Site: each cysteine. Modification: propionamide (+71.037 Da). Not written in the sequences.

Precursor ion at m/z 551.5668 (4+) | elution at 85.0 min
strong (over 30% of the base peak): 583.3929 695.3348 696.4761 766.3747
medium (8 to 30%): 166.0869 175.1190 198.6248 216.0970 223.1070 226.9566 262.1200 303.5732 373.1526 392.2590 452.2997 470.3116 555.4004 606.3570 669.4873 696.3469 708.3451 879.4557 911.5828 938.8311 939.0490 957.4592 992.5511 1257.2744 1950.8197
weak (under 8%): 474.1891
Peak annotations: 695.3348 y6 | 766.3747 y7 +A | 879.4557 y8 +L | 992.5511 y9 +L | 470.3116 b4 | 583.3929 b5 +L | 696.4761 b6 +I | 392.2590 b7 2+ +S | 911.5828 b8 +Q | 606.3570 b11 2+ +QAT | 452.2997 b4-H2O | 555.4004 a5 | 216.0970 int(SQ)
Call: RLVTLISQQATLLASNEAFK - strong
Modifications: none
Formula: C98H167N27O30
Calculated monoisotopic mass: 2202.2372 Da
Share of listed intensity explained: 67%
Species: Bos taurus

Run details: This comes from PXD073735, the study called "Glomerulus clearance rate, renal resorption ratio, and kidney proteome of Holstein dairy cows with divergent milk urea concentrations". Sample source (organism): Bos taurus. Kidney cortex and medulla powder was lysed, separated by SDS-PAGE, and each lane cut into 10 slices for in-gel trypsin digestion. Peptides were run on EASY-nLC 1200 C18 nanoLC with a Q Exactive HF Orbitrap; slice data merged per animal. Conditions of this sample: strain: German Holstein; material: kidney cortex and medulla; medium: total mixed ration, 15% crude protein. Digest: trypsin. Recorded on Q Exactive HF.